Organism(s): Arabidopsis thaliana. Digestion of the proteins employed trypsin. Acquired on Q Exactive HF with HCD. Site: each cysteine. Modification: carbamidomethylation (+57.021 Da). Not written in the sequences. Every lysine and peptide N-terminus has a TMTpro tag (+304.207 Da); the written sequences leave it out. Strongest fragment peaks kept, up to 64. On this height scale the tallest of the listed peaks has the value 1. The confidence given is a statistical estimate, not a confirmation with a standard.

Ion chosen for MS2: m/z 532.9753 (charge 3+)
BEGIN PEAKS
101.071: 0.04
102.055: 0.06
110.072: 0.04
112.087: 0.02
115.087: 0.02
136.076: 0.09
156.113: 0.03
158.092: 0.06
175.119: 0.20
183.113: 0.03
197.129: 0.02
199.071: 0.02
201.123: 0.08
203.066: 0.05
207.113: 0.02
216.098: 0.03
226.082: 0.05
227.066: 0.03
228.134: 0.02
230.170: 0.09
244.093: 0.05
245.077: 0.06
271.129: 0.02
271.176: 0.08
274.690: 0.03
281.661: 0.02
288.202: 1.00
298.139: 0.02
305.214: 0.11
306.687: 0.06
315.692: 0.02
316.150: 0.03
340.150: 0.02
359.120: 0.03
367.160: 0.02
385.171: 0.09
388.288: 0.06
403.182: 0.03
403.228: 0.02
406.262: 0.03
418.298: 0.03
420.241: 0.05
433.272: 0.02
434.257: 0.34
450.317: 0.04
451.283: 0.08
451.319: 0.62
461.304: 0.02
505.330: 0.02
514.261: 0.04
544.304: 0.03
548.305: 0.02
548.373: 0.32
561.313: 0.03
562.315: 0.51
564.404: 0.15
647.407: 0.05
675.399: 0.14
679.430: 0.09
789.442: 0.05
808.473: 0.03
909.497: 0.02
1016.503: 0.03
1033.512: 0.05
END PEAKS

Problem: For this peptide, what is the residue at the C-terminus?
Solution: The residue is lysine (K).

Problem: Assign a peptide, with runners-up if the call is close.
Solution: EQINEDIK
Reliability: 0.99
Also possible: n/a

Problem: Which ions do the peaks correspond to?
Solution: 451.32 y1, 564.40 y2, 679.43 y3, 808.47 y4, 434.26 b1, 562.32 b2, 675.40 b3, 789.44 b4, 1033.51 b6, 544.30 b2-18, 406.26 a1, 647.41 a3, 359.12 internal NED, 101.07 imm(Q), 102.06 imm(E), 305.21 whole tag

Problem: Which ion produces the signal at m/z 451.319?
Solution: mz=451.319; ion=y1; description=the last residue (K), charge 1+

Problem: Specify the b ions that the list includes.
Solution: b1, b2, b3, b4 and b6.

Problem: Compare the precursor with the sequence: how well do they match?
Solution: The m/z should be 532.9745 in theory, so the error is +1.6 ppm.

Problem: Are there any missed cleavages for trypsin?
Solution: There are none.